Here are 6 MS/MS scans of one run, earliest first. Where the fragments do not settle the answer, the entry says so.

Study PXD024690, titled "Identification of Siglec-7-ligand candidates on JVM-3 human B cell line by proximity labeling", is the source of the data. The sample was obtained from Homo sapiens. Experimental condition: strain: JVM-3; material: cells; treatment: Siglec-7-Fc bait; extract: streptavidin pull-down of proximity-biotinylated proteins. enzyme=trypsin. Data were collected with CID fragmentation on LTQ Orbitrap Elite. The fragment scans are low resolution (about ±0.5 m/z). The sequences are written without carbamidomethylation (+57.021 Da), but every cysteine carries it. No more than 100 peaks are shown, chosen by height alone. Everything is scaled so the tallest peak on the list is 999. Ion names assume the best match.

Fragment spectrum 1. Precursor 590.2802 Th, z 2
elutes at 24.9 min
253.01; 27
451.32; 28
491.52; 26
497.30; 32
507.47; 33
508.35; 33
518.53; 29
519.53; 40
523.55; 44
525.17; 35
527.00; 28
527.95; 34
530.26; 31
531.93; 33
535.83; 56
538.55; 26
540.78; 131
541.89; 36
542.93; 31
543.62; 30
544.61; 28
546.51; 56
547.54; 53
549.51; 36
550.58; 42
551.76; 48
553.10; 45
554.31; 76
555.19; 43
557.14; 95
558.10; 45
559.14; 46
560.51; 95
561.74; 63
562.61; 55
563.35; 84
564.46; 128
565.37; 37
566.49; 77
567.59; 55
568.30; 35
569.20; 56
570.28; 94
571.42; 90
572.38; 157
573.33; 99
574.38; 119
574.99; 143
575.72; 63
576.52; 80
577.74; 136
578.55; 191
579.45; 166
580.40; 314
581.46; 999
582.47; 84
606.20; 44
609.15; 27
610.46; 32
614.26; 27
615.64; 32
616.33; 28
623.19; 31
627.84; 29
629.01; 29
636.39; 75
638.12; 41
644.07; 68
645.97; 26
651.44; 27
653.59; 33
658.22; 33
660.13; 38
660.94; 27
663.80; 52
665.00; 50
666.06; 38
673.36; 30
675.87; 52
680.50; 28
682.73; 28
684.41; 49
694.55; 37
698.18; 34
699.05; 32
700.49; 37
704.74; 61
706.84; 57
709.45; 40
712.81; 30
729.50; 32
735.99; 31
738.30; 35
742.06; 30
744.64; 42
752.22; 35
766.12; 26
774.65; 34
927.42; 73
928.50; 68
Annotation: no ion series assigned
Rank 1: unknown

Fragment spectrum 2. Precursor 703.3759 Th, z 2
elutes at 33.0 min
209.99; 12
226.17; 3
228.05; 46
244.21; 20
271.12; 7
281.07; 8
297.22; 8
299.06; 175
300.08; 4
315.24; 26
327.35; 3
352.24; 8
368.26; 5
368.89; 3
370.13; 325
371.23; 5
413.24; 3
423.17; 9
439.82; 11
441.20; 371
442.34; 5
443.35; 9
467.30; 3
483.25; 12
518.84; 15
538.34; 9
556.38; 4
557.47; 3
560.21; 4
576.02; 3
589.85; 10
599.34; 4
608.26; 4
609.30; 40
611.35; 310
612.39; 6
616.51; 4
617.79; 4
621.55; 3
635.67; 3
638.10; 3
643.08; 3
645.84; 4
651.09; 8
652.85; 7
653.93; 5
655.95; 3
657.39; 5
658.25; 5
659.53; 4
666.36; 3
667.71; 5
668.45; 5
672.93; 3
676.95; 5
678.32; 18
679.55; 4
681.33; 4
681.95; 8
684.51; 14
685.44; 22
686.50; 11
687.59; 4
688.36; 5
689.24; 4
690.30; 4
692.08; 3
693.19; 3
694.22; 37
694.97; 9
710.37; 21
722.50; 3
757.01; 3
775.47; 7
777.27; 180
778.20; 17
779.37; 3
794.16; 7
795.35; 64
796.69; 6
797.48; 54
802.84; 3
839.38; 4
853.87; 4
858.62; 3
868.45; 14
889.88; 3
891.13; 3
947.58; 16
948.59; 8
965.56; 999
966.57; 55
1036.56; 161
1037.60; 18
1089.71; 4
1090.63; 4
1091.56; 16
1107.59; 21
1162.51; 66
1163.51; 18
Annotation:
* 228.05 = b2
* 244.21 = y2
* 299.06 = b3
* 315.24 = y3
* 370.13 = b4
* 371.23 = b4 M+1
* 441.20 = b5
* 442.34 = b5 M+1
* 609.30 = b7
* 611.35 = y6
* 612.39 = y6 M+1
* 694.22 = precursor-H2O++
* 710.37 = y7
* 777.27 = b9-H2O
* 778.20 = b9-H2O M+1
* 795.35 = b9
* 797.48 = y8
* 965.56 = y10
* 966.57 = y10 M+1
* 1036.56 = y11
* 1037.60 = y11 M+1
* 1107.59 = y12
* 1162.51 = b13
* 1163.51 = b13 M+1
Rank 1: [+27.9949]-AQAAAPASVPAQAPK (confidence 90%)
Species: Homo sapiens

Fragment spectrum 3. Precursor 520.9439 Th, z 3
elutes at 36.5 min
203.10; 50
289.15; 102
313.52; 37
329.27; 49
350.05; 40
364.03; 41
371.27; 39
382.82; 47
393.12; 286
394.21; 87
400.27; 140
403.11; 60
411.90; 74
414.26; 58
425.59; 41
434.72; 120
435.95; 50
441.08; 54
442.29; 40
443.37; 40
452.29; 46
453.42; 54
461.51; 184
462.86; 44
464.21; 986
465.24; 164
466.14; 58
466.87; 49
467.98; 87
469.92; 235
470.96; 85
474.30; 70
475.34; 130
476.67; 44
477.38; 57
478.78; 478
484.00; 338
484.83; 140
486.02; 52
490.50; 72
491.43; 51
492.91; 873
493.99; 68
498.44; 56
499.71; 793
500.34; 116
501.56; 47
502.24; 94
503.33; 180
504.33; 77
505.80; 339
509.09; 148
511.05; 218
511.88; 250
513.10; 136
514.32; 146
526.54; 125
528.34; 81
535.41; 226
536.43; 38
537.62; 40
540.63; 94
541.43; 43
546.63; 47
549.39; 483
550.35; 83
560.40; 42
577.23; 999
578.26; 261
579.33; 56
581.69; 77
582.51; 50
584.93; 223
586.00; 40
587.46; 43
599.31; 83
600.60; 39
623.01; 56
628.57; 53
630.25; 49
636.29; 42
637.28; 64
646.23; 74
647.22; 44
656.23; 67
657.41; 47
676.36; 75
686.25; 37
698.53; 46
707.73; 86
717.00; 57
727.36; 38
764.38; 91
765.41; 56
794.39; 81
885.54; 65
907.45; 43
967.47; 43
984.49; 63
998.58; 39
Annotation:
* 289.15 = y5++
* 393.12 = y3
* 394.21 = y3 M+1
* 414.26 = b3
* 464.21 = y4
* 465.24 = y4 M+1
* 484.00 = b8-H2O++
* 492.91 = b8++
* 549.39 = b9++
* 577.23 = y5
* 578.26 = y5 M+1
* 584.93 = b10++
* 656.23 = b5
* 676.36 = y6
* 885.54 = b7
* 984.49 = b8
Rank 1: KREELS[+27.9949]NVLAAM[+15.9949]R (confidence 85%); alternatively none of these (confidence 15%)
Species: Homo sapiens

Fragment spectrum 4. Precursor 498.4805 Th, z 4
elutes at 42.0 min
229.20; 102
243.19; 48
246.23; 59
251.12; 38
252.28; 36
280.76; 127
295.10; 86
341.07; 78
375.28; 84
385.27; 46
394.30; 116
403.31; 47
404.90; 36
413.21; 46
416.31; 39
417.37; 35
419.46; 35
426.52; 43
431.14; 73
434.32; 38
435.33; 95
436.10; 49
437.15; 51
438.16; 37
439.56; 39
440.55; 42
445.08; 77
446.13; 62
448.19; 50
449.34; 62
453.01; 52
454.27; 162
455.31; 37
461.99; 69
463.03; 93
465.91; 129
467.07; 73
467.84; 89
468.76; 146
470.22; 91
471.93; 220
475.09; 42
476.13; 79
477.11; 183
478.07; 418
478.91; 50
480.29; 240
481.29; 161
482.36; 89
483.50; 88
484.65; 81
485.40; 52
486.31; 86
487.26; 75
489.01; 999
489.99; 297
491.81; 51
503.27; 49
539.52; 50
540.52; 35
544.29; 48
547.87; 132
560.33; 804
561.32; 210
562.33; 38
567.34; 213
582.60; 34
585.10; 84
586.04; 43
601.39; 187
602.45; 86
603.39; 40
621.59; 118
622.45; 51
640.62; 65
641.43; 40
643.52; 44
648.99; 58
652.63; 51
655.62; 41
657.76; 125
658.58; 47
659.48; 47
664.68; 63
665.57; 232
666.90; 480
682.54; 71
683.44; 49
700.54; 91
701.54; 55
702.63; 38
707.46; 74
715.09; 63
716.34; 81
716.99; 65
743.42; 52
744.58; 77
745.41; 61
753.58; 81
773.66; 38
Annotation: no ion series assigned
Rank 1: no peptide assigned

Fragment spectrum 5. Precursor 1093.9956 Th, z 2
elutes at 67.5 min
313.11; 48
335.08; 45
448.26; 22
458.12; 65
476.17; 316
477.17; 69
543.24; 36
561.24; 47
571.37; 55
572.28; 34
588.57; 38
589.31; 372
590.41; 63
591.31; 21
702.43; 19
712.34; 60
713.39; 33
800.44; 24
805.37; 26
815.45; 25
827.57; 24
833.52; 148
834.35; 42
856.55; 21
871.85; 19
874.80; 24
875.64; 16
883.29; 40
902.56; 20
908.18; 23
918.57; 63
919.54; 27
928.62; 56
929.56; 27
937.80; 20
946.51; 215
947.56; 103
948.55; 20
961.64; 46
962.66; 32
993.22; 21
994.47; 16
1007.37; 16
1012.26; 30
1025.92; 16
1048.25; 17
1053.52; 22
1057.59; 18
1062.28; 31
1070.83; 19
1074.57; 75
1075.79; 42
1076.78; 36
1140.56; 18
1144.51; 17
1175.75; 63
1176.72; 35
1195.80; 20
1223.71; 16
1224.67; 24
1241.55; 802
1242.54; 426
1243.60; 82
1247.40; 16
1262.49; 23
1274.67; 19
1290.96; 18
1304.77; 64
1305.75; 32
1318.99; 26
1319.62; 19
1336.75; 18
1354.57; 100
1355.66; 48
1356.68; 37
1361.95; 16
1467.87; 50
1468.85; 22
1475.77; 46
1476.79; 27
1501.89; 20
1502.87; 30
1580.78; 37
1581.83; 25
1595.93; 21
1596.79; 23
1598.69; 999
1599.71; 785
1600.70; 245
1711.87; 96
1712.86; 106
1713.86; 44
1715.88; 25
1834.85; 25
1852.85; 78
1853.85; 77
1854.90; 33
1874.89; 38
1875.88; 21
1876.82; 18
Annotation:
* 313.11 = b2
* 335.08 = y2
* 448.26 = a3
* 458.12 = b3-H2O
* 476.17 = b3
* 477.17 = b3 M+1
* 561.24 = a4
* 571.37 = b4-H2O
* 589.31 = b4
* 590.41 = b4 M+1
* 712.34 = y5
* 713.39 = y5 M+1
* 805.37 = a6
* 815.45 = b6-H2O
* 833.52 = b6
* 834.35 = b6 M+1
* 856.55 = y14++
* 918.57 = a7
* 928.62 = b7-H2O
* 929.56 = b7-H2O M+1
* 946.51 = b7
* 947.56 = b7 M+1
* 1241.55 = y10
* 1242.54 = y10 M+1
* 1354.57 = y11
* 1355.66 = y11 M+1
* 1475.77 = b12
* 1476.79 = b12 M+1
* 1580.78 = y13-H2O
* 1581.83 = y13-H2O M+1
* 1598.69 = y13
* 1599.71 = y13 M+1
* 1711.87 = y14
* 1712.86 = y14 M+1
* 1834.85 = b15-H2O
* 1852.85 = b15
* 1853.85 = b15 M+1
* 1874.89 = y15
* 1875.88 = y15 M+1
Rank 1: [+27.9949]-FHYLPFLPSTEDVYDCR (confidence 90%)
Species: Homo sapiens

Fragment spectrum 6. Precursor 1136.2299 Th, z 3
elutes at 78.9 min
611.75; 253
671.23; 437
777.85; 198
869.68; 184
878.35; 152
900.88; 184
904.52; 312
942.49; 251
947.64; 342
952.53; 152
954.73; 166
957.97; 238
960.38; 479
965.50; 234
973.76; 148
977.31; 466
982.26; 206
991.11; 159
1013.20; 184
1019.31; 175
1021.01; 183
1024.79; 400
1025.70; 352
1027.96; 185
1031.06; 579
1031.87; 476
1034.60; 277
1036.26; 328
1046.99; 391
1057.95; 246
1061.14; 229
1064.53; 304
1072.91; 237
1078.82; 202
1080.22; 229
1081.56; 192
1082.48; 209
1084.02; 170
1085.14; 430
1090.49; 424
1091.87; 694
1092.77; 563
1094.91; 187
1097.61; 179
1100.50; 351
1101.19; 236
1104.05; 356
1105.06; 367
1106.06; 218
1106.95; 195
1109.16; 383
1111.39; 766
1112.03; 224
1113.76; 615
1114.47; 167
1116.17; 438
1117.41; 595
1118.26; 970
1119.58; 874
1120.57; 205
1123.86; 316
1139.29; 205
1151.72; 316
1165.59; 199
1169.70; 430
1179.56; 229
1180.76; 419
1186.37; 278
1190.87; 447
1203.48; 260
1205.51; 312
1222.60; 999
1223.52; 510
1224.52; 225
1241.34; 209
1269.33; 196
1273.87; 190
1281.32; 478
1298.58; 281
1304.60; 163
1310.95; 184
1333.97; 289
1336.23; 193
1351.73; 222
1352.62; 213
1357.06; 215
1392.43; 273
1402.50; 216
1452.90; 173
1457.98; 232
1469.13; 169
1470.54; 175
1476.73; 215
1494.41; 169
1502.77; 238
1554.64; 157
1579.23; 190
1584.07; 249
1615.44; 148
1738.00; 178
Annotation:
* 671.23 = b6
* 869.68 = b15++
* 954.73 = b17++
* 1027.96 = b18++
* 1169.70 = b21++
* 1222.60 = y10
* 1223.52 = y10 M+1
* 1310.95 = y22++
* 1351.73 = y11
* 1352.62 = y11 M+1
* 1357.06 = b24++
* 1502.77 = b26++
* 1738.00 = b15
Rank 1: TELLTLDPHNVDYLLGLFEPGDMQYELNR selected as M+1 (confidence 65%); alternatively none of these (confidence 35%)